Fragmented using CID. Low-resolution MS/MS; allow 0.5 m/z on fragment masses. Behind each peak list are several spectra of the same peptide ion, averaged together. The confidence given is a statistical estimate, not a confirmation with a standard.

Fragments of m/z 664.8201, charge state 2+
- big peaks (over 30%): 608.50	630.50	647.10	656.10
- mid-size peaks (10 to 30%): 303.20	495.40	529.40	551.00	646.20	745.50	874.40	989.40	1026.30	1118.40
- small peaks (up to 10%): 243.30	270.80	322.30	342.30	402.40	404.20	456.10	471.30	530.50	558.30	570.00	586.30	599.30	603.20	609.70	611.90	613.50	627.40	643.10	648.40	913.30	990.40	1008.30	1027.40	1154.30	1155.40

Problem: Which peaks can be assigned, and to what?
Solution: y10 2+ 608.50; y5 630.50; p-H2O 2+ 656.10; b9 1026.30; y2 303.20; y8 989.40; y7 874.40; y4 529.40; y9-H2O 2+ 551.00; y9 1118.40; y6 745.50; y8 2+ 495.40; b9 M+1 1027.40; b3-H2O 322.30; b9-H2O 1008.30; y8 M+1 990.40; b10 1154.30; y10-H2O 2+ 599.30; y4 M+1 530.50; b10 M+1 1155.40

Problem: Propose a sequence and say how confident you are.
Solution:
#1 LPEDEDTPEKR: firm, 99%

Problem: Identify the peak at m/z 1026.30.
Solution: The peak at m/z 1026.30 is the ion b9, which here means the first 9 residues (LPEDEDTPE), charge 1+.

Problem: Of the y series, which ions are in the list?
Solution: y2, y4, y5, y6, y7, y8, y9 and y10.

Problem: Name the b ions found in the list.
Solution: b9 and b10.

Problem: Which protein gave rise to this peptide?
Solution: Calcium-binding protein NCS-1 (ncs1, Q09711), residues 138 to 148.